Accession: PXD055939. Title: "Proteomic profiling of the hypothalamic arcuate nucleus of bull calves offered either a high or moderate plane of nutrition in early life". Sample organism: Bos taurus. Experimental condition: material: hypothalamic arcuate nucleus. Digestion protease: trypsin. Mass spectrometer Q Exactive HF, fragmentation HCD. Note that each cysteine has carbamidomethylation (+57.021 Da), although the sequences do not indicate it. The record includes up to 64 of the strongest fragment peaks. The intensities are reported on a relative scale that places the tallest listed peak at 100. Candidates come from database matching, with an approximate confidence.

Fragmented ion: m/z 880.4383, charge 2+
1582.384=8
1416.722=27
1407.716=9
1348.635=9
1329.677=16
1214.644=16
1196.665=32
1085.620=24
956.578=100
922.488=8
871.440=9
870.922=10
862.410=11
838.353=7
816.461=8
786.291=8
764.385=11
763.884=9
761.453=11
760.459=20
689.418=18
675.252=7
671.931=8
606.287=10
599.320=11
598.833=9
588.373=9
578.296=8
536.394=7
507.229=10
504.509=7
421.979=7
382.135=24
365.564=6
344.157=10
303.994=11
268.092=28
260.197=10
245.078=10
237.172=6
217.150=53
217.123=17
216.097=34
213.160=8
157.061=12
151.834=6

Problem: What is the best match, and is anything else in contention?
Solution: SQQSDEEPVATSQLLK
Assignment confidence: 99%
Also possible: none

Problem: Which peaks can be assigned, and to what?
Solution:
mz,ion
260.197,y2
588.373,y5
689.418,y6
760.459,y7
956.578,y9
1085.620,y10
1329.677,y12
1416.722,y13
216.097,b2
344.157,b3
675.252,b6
1196.665,y11-18
598.833,y11-18^2
599.320,y11-17^2
763.884,y14-18^2
764.385,y14-17^2
786.291,b7-18
871.440,precursor-18^2
245.078,int DE

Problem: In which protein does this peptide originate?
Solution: Ubiquitin protein ligase E3 component n-recognin 4 (UBR4, A0AAA9TU63), residues 3176 to 3191.